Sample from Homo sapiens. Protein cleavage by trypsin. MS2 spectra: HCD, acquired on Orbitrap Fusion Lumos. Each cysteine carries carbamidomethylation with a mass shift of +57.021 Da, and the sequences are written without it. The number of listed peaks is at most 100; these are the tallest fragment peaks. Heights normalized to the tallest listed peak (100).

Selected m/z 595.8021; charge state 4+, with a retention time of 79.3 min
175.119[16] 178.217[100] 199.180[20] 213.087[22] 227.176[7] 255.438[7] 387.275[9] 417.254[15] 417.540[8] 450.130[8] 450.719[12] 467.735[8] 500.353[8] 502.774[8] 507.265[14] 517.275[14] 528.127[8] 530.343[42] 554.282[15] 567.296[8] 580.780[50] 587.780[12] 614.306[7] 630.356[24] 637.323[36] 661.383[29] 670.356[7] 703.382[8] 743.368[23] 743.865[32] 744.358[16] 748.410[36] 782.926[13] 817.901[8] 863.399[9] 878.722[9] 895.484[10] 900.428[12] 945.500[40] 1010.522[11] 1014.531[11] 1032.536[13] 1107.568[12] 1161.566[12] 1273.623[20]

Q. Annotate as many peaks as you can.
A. 175.119 y1, 213.087 PD internal, 417.254 y2, 467.735 b8++, 530.343 y3, 554.282 y8++, 580.780 b10++, 637.323 b11++, 661.383 y4, 743.368 b13++, 743.865 b13++ 13C, 748.410 y5, 863.399 b7, 895.484 y6, 1010.522 y7, 1107.568 y8, 1273.623 b11

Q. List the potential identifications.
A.
1. (ac)-AFPHRPDAPELPDFSMLK(gg)R 99%

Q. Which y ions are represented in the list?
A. y1, y2, y3, y4, y5, y6, y7 and y8.

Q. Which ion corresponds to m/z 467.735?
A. The m/z 467.735 peak is b8++, meaning the first 8 residues (AFPHRPDA), charge 2+.

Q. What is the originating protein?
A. Vacuolar protein sorting-associated protein 33B (VPS33B, Q9H267), residues 2 to 20.

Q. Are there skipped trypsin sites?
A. None present.